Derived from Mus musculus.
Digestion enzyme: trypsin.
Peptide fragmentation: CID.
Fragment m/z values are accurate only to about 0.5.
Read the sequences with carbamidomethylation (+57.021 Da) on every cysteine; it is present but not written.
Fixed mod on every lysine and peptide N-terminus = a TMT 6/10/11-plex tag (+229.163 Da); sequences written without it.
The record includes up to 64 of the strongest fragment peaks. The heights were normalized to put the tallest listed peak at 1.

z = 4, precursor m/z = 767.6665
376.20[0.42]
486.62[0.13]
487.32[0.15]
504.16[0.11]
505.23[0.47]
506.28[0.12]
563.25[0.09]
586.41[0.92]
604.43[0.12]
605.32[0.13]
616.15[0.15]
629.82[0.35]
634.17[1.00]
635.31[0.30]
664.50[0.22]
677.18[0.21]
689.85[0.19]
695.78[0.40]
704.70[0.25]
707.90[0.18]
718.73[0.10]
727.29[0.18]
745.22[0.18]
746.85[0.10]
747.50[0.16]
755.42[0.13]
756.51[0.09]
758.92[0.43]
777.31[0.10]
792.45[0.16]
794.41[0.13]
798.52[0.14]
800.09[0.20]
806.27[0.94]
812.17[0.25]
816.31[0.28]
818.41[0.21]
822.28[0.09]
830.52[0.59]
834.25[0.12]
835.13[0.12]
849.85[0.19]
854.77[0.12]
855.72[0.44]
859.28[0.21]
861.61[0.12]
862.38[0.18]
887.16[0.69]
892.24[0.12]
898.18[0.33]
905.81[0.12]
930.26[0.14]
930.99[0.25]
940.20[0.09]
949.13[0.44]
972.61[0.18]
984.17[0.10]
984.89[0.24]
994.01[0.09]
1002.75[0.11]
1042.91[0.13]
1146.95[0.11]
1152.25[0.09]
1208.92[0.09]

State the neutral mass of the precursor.
3066.637 Da, calculated as (m/z − 1.00728) × 4.

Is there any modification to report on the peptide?
No, there is none to report.

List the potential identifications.
IVCSGLLQASSSNLISGSVMSIEEK (prob. 99%)

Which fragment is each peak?
376.20 (y1), 505.23 (y2), 506.28 (y2 isotope), 586.41 (b9^2+), 634.17 (y3), 635.31 (y3 isotope), 747.50 (y4), 818.41 (y13^2+), 830.52 (b14^2+), 834.25 (y5), 859.28 (b6), 862.38 (y14^2+), 887.16 (b15^2+), 949.13 (y16^2+), 972.61 (b7), 1002.75 (b18^2+)

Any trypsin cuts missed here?
No missed cleavages.

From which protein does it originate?
Prenylcysteine oxidase 1 (Pcyox1, Q9CQF9), residues 256 to 280.